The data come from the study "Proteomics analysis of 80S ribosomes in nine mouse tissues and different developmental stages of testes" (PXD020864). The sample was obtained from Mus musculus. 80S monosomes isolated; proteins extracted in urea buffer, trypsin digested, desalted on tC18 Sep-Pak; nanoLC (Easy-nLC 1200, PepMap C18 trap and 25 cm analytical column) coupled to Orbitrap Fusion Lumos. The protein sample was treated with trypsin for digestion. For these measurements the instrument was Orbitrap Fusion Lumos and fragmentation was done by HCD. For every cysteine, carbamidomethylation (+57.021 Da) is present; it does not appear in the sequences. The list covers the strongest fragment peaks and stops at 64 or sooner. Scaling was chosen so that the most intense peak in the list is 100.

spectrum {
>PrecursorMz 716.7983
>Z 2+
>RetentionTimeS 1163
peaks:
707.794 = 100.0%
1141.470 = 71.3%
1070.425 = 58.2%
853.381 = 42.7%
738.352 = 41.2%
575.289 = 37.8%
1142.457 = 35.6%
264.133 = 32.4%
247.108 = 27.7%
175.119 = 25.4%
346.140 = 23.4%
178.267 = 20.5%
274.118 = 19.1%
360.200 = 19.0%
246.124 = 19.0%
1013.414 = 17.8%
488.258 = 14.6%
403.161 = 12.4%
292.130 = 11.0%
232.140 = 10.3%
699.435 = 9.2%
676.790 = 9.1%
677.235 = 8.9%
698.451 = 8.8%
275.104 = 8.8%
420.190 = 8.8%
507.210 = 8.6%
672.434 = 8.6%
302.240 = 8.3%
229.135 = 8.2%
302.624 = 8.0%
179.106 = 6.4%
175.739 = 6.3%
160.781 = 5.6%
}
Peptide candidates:
* QYAGCDYSQQGR (99%)
Molecular formula: C58H85N19O22S
Monoisotopic mass: 1431.5837 Da
Error: -1.2 ppm
Cleavages seen: 10 of 11
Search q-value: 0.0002
Source protein: Protein YIPF5 (Yipf5, Q9EQQ2)
Protein's organism: Mus musculus
Observed mass: 1431.582 Da
Stretches of unproven order: Q1-Y2
Peak assignments:
- y1, 175.12
- y2, 232.14
- a2, 264.13
- b2-H2O, 274.12
- b2-NH3, 275.10
- b2, 292.13
- b3-NH3, 346.14
- y3, 360.20
- b4-NH3, 403.16
- b4, 420.19
- y4, 488.26
- y8(2+), 507.21
- y5, 575.29
- b6-H2O, 677.24
- prec-H2O(2+), 707.79
- y6, 738.35
- y7, 853.38
- y8, 1013.41
- y9, 1070.43
- y10, 1141.47